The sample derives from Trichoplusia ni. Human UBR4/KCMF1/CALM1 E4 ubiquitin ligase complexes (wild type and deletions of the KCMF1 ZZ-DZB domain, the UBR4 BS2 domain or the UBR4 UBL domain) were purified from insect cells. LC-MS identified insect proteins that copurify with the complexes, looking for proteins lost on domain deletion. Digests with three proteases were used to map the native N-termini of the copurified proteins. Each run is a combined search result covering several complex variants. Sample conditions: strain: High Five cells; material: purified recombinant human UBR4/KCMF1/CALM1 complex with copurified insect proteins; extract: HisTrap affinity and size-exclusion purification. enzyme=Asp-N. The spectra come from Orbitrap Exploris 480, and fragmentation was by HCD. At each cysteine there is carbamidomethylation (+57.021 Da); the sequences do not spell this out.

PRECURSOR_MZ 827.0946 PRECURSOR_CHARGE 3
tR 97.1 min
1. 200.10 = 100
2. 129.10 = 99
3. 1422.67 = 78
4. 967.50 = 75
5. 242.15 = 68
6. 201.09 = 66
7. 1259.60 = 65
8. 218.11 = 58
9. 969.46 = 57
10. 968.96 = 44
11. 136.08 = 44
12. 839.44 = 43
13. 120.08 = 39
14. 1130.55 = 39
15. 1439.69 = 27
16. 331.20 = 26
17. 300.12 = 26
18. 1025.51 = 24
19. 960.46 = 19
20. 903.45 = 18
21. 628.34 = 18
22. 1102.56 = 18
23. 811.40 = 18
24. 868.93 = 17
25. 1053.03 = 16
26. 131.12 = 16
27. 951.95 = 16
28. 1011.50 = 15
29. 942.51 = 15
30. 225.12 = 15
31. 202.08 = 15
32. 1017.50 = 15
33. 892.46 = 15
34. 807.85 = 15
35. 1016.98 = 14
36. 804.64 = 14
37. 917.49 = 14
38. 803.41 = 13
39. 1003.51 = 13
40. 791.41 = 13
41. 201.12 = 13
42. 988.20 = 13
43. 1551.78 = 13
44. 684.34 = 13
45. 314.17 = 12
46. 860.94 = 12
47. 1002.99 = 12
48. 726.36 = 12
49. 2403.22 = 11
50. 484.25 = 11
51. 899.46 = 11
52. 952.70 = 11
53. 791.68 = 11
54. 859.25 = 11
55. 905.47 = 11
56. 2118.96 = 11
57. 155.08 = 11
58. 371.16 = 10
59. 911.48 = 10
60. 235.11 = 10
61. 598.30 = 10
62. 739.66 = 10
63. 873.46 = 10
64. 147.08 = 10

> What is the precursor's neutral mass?
Using (m/z − 1.00728) × 3, the mass is 2478.262 Da.

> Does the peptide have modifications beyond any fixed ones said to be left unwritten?
Yes, this peptide carries acetylation on the N-terminus.

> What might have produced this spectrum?
(ac)-ADAAARQLQYEYKANSNLVLQA (very high, 99%)

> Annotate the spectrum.
immonium Y: 136.08
y2-H2O: 200.10
a2: 201.09
int. NS: 202.08
y2: 218.11
int. QL: 242.15
b3: 300.12
y3-NH3: 314.17
y3: 331.20
b4: 371.16
b9^2: 484.25
b6: 598.30
b7: 726.36
b14^2: 811.40
b8: 839.44
b17-NH3^2: 960.46
b9: 967.50
b17^2: 968.96
b17^2 iso1: 969.46
b18-NH3^2: 1016.98
b18^2: 1025.51
a10: 1102.56
b10: 1130.55
b11: 1259.60
b12: 1422.67